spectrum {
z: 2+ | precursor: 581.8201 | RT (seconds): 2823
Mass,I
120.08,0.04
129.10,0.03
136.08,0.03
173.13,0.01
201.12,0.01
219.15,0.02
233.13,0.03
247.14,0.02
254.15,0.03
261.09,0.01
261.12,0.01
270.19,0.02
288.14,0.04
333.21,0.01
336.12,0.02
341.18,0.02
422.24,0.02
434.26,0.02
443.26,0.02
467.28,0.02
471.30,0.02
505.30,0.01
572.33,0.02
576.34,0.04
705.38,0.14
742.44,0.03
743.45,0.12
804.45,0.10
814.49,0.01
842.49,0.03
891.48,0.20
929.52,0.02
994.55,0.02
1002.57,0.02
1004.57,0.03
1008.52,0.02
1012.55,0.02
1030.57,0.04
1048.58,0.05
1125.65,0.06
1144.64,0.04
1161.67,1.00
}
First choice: GTLSVEAATVSK
Chance of being right: 0.99
Precursor error: +1.3 ppm
Matched intensity: 26%
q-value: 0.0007
From protein: Versican core protein (VCAN, P13611)
Location: 791-802
Organism: Homo sapiens
Annotated peaks: 333.21 is y(3) | 434.26 is y(4) | 505.30 is y(5) | 576.34 is y(6) | 705.38 is y(7) | 804.45 is y(8) | 891.48 is y(9) | 1004.57 is y(10) | 129.10 is y(1)-H2O | 254.15 is b(3)-H2O | 341.18 is b(4)-H2O

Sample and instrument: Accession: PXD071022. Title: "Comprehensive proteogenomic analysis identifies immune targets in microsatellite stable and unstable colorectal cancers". The sample was obtained from Homo sapiens. Recorded for this sample: material: primary tumor tissue (colon); clinical group: colorectal adenocarcinoma; extract: HLA class I peptides (W6/32 immunoprecipitation). Prep note: protease digestion skipped. These spectra were measured on Orbitrap Ascend.